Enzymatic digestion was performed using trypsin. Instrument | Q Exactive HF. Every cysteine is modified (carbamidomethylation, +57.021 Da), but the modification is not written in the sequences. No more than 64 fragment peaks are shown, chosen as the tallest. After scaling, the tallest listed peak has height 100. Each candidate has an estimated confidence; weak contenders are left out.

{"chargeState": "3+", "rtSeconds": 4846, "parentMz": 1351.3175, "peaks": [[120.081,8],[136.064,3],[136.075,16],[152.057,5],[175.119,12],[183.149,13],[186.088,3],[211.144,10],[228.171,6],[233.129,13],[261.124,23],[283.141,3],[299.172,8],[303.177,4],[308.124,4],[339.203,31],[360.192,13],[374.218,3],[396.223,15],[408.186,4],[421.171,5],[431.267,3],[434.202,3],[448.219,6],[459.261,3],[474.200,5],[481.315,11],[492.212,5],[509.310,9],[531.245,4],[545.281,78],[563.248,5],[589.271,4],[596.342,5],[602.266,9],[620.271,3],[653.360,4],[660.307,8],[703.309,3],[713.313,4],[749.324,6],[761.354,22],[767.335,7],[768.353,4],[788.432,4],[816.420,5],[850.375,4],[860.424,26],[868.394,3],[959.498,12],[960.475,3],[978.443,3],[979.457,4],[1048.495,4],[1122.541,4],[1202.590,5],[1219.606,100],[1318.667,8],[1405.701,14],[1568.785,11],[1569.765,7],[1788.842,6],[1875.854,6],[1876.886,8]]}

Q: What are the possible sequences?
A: TGFDAAGFTQADTSNLAPLQGLSGYYSVPYVVTDGNAQR (99%)

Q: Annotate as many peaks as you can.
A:
- y1, 175.119
- y2, 303.177
- y3, 374.218
- y5, 545.281
- y6, 660.307
- y7, 761.354
- y8, 860.424
- y9, 959.498
- y10, 1122.541
- y11, 1219.606
- y12, 1318.667
- y13, 1405.701
- y14, 1568.785
- y16, 1788.842
- y17, 1875.854
- b4, 421.171
- b5, 492.212
- b6, 563.248
- b7, 620.271
- b8, 767.335
- b9, 868.394
- y11-17, 1202.590
- b5-18, 474.200
- b7-18, 602.266
- b8-18, 749.324
- b9-18, 850.375
- b10-18, 978.443
- internal PL-28, 183.149
- internal QG, 186.088
- internal PL, 211.144
- internal PY-28, 233.129
- internal PY, 261.124
- internal NLA, 299.172
- internal SGY, 308.124
- internal PLQ, 339.203
- internal VPY, 360.192
- internal NLAP, 396.223
- internal GFTQ, 434.202
- internal FTQA, 448.219
- internal VPYV, 459.261
- internal PLQGL, 509.310
- internal PLQGLS, 596.342
- imm F, 120.081
- imm Y, 136.075

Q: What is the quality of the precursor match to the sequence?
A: From the calculated m/z, 1351.3151, an error of +1.8 ppm follows.

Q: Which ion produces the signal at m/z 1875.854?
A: You are looking at y17 at m/z 1875.854, which corresponds to the last 17 residues (SGYYSVPYVVTDGNAQR), charge 1+.

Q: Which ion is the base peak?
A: At m/z 1219.606: y11, corresponding to the last 11 residues (PYVVTDGNAQR), charge 1+.

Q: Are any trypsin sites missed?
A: Zero.